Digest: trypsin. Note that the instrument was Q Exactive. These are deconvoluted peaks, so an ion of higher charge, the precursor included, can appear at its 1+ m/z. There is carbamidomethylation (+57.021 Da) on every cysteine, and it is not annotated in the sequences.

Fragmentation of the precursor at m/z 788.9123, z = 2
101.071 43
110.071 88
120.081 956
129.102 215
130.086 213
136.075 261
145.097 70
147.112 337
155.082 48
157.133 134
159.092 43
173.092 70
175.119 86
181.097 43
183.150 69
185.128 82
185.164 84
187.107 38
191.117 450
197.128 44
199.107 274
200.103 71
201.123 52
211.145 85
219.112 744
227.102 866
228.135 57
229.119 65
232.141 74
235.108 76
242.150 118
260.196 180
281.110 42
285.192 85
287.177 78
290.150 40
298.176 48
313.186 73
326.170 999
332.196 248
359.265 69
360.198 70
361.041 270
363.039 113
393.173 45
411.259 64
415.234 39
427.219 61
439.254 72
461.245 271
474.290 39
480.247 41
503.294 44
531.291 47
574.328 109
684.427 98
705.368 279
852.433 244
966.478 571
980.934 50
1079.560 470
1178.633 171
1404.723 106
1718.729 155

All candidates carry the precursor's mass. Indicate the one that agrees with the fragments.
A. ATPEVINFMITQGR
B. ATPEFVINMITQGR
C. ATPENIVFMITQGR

Select A (ATPEVINFMITQGR). Match counts for b and y ions: 12 for A, 9 for B and 10 for C.

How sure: 99%
Interpreted peaks:
101.071	imm Q
120.081	imm F
145.097	a2
155.082	b2-H2O
173.092	b2
175.119	y1
232.141	y2
242.150	a3
326.170	int PEV
360.198	y3
427.219	int TPEV
439.254	int PEVI
461.245	y4
480.247	b5-H2O
574.328	y5
705.368	y6
852.433	y7
966.478	y8
1079.560	y9
1178.633	y10
1404.723	y12